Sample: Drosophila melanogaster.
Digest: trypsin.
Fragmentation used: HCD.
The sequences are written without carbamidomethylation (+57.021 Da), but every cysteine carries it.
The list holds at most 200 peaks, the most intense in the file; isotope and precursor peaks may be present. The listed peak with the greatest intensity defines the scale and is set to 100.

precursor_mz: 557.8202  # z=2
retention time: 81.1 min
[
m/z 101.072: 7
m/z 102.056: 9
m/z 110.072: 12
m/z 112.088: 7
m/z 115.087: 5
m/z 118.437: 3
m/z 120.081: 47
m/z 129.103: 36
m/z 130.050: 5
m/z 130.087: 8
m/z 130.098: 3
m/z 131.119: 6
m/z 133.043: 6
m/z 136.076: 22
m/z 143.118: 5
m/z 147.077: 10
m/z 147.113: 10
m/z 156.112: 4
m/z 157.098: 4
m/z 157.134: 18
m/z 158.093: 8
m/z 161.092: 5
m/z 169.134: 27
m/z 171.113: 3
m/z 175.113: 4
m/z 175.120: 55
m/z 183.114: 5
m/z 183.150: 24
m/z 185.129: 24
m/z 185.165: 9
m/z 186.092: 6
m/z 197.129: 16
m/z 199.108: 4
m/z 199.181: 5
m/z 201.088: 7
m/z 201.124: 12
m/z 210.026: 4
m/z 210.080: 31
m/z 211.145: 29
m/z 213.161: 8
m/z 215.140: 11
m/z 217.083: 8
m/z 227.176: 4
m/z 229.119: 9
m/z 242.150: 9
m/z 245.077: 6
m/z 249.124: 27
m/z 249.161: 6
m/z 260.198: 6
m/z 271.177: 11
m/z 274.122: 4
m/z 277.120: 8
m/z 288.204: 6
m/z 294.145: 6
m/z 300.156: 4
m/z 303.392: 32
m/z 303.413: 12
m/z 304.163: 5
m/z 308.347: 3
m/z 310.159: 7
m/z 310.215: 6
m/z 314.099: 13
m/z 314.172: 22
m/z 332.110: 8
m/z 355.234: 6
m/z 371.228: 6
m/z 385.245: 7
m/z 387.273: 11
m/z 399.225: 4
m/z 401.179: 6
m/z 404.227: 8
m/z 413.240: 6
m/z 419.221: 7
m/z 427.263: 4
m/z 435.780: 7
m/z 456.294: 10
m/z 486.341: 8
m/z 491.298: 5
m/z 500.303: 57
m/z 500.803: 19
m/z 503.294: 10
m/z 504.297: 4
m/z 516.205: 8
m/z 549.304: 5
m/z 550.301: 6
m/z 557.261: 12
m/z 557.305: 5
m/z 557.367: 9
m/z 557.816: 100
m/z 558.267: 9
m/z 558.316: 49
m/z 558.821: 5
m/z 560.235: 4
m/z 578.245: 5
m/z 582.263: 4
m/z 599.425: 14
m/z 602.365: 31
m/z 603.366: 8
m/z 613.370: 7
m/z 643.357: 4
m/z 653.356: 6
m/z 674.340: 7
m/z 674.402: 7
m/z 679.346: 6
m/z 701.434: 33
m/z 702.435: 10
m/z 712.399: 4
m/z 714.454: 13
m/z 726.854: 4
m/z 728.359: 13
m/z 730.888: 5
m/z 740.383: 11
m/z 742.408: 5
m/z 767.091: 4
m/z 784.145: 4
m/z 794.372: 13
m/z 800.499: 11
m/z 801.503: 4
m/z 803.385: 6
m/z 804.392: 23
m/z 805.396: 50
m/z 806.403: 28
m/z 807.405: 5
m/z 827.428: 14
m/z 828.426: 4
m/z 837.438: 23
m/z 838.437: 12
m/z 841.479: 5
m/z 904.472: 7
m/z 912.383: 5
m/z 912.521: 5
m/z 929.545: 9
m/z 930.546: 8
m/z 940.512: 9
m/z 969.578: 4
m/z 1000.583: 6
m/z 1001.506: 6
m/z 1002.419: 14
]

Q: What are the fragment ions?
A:
175.120,y1 +R
288.204,y2 +L
387.273,y3 +V
486.341,y4 +V
599.425,y5 +L
714.454,y6 +D
435.780,y7(2+) +R
500.303,y8(2+) +E
245.077,b2 +DE
401.179,b3 +R
516.205,b4 +D
728.359,b6 +LV
827.428,b7 +V
940.512,b8 +L
158.093,y1-17
271.177,y2-17
427.263,y7-17(2+)
491.298,y8-18(2+)
217.083,a2
912.521,a8
549.304,precursor-17(2+)
557.816,precursor(2+)
102.056,immonium E
112.088,immonium R-17
500.803,y8(2+) iso1
558.316,precursor(2+) iso1
558.821,precursor(2+) iso2
828.426,b7 iso1

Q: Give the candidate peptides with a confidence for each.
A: {"DERDLVVLR": "90%"}

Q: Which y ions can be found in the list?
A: y1, y2, y3, y4, y5, y6, y7 and y8.

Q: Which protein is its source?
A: Alpha-aminoadipic semialdehyde synthase, mitochondrial (BEST:CK02318, Q6NP53), residues 869 to 877; the same sequence is also encoded elsewhere (other genes: 1).